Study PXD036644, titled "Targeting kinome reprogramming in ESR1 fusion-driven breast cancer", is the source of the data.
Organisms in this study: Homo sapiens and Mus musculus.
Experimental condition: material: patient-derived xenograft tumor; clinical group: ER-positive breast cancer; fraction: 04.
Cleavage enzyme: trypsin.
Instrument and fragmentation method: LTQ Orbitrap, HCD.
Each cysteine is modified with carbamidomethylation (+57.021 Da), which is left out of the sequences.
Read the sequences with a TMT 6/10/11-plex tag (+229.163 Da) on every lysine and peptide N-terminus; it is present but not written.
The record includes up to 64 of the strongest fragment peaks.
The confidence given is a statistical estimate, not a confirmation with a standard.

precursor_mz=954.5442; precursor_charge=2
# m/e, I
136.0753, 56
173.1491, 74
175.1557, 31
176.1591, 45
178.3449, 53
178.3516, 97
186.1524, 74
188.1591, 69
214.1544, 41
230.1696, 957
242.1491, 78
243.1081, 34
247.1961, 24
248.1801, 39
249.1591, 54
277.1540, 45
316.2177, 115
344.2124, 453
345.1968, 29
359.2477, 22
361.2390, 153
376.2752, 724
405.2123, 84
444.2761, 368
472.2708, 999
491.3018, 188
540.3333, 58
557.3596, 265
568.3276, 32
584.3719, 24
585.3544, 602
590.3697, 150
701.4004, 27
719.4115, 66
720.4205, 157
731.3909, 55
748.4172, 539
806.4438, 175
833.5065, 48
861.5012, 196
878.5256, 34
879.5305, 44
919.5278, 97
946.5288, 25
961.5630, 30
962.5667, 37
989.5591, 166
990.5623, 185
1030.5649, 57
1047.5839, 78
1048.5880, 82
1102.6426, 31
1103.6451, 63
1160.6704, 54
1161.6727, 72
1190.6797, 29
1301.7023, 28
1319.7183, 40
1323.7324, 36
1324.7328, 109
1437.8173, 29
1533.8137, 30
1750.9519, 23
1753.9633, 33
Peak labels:
376.28	y1 +K
491.30	y2 +D
590.37	y3 +V
719.41	y4 +E
806.44	y5 +S
919.53	y6 +L
1047.58	y7 +Q
1160.67	y8 +I
1323.73	y9 +Y
344.21	b1 +N
472.27	b2 +Q
585.35	b3 +I
748.42	b4 +Y
861.50	b5 +I
989.56	b6 +Q
1102.64	b7 +L
359.25	y1-NH3
701.40	y4-H2O
1030.56	y7-NH3
568.33	b3-NH3
731.39	b4-NH3
1301.70	b9-NH3
316.22	a1
444.28	a2
557.36	a3
720.42	a4
833.51	a5
961.56	a6
214.15	int QI-CO
242.15	int QI
249.16	int IY-CO
277.15	int IY
405.21	int QIY
136.08	imm(Y)
230.17	whole tag
990.56	b6 isotope
1048.59	y7 isotope
1161.67	y8 isotope
Peptide call: NQIYIQLSEVDK, probability 0.99
Chemical formula: C80[13C]8H144N18[15N]2O26
Calculated monoisotopic mass: 1907.0770 Da
Matched intensity: 85%
Bonds covered: 11 of 11
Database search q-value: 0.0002
Measured neutral mass: 1907.074 Da
Stretches of unproven order: none